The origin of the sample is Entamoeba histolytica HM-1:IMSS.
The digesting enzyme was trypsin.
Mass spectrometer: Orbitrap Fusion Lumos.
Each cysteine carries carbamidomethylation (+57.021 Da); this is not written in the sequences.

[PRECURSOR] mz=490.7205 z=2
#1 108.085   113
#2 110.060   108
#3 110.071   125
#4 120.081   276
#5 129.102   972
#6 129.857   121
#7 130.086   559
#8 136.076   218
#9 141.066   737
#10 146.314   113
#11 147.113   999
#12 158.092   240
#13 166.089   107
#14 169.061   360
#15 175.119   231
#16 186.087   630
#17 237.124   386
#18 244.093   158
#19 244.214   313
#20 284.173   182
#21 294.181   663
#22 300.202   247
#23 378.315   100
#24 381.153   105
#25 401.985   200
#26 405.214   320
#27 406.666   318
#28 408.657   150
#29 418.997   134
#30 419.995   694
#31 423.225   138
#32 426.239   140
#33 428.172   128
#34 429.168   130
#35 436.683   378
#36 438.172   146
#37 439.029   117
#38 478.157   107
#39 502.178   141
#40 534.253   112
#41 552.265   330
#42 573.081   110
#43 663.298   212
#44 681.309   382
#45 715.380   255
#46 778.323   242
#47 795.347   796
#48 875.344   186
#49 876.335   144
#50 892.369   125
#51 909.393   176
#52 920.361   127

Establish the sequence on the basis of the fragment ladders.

For precursor m/z 490.7205 and charge 2+: neutral mass 979.426 Da.

y series (read from the C-terminus; start 19.018, water plus a proton):
y1 147.113: +128.095 = K
y2 294.181: +147.068 = F
y3 423.225: +129.044 = E
y4 552.265: +129.040 = E
y5 681.309: +129.044 = E
y6 795.347: +114.038 = N
y7 909.393: +114.046 = N
Last y ion to whole peptide (MH+): 71.04 = A

From the N-terminus, the b series, with one proton (1.007) as its origin:
b2 186.087: +185.080 = a mass that would fit A + N, or G + Q
b4 429.168: +243.081 = a mass that would fit D + Q, or E + N, or G + W

Matched to ANNEEEFK, 979.425 Da calc.

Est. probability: 99%
Matched peaks:
  120.08 Imm-F
  129.10 y1-18
  130.09 y1-17
  147.11 y1
  158.09 a2
  169.06 b2-17
  186.09 b2
  244.09 internal NE
  294.18 y2
  405.21 y3-18
  423.23 y3
  429.17 b4
  502.18 internal NEEE
  534.25 y4-18
  552.27 y4
  663.30 y5-18
  681.31 y5
  778.32 y6-17
  795.35 y6
  892.37 y7-17
  909.39 y7